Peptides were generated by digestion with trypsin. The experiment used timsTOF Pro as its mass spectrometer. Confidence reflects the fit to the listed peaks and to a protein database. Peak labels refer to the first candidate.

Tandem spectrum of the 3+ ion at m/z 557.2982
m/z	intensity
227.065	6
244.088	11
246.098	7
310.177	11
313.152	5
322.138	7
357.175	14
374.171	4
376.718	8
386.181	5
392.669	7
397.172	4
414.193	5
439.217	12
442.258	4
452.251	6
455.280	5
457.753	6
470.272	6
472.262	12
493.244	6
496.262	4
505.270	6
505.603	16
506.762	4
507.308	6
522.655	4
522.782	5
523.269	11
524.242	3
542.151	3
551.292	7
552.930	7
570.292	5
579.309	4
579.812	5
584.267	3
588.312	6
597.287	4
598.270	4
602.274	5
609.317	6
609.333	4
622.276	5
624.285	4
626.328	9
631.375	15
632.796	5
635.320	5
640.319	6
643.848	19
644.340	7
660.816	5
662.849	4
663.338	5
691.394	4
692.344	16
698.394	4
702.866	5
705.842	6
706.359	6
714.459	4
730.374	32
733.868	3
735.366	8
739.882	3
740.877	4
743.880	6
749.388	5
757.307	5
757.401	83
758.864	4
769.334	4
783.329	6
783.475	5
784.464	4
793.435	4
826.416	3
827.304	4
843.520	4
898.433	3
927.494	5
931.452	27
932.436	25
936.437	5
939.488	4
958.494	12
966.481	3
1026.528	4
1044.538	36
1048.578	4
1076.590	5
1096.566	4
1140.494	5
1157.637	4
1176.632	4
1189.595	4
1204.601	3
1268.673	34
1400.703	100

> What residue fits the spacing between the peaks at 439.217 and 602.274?
Spacing 163.057 -> tyrosine (Y), residue mass 163.063.

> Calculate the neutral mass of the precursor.
First m/z − 1.00728, then × 3: 1668.873 Da.

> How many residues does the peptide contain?
The peptide is 14 residues long.

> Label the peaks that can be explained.
y2	310.177
y5-NH3²⁺	357.175
y6-NH3²⁺	414.193
y3	439.217
internal SNKY	493.244
y12³⁺	505.270
y8²⁺	522.782
precursor-H2O³⁺	551.292
y9²⁺	579.309
y9²⁺ iso1	579.812
y4-H2O	584.267
y4	602.274
b6-NH3	609.317
y11-NH3²⁺	692.344
y5	730.374
y12²⁺	757.401
y6-H2O	826.416
y7	931.452
y8-H2O	1026.528
y8	1044.538
y9	1157.637
y10-NH3	1268.673
y11	1400.703

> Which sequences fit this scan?
GVLDQLLSNKYEYK [99%]